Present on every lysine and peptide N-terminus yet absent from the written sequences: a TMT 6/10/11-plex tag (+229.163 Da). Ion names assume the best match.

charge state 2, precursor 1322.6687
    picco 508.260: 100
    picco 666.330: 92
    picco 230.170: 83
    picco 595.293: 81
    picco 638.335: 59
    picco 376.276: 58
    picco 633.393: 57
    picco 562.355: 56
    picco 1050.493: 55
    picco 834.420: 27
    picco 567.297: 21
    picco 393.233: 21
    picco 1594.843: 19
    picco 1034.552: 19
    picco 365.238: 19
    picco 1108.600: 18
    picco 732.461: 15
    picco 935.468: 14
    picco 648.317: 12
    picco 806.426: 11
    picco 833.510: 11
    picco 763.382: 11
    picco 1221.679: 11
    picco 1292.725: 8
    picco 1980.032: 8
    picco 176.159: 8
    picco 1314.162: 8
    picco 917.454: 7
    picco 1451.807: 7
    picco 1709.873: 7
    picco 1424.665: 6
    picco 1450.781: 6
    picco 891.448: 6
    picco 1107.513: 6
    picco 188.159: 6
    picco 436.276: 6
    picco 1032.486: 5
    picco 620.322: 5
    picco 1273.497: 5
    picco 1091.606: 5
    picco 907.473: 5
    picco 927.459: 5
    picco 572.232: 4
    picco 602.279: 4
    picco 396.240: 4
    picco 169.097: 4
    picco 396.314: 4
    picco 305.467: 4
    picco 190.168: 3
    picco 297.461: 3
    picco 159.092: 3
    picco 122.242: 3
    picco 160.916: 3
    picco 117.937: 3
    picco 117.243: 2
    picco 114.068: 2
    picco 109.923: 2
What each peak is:
376.276	y_1+
562.355	y_2+
633.393	y_3+
732.461	y_4+
833.510	y_5+
1108.600	y_7+
1221.679	y_8+
1292.725	y_9+
1450.781	y_11+
1594.843	y_13+
1709.873	y_14+
393.233	b_1+
508.260	b_2+
595.293	b_3+
666.330	b_4+
763.382	b_5+
834.420	b_6+
935.468	b_7+
1050.493	b_8+
1107.513	b_9+
1034.552	y_6-NH3+
648.317	b_4-H2O+
917.454	b_7-H2O+
1032.486	b_8-H2O+
365.238	a_1+
567.297	a_3+
638.335	a_4+
806.426	a_6+
907.473	a_7+
1314.162	parent-NH3++
169.097	internal-AP
159.092	imm(W)
230.170	intact tag
Candidates:
* YDSAPATDGSGTALGW[Dioxidation]TVAWK: highly likely, 90%
Modified residues: dioxidation on W16; Theoretical neutral mass: 2643.3222 Da; Share of listed intensity explained: 90%; Bonds covered: 18 of 20; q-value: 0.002; Protein: Streptavidin (P22629); Position in protein: 84-104; Measured neutral mass: 2643.323 Da

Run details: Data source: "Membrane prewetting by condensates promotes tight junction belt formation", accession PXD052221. The biological material was derived from Canis lupus familiaris. Protein digestion was performed with trypsin. Source instrument: Orbitrap Fusion Lumos.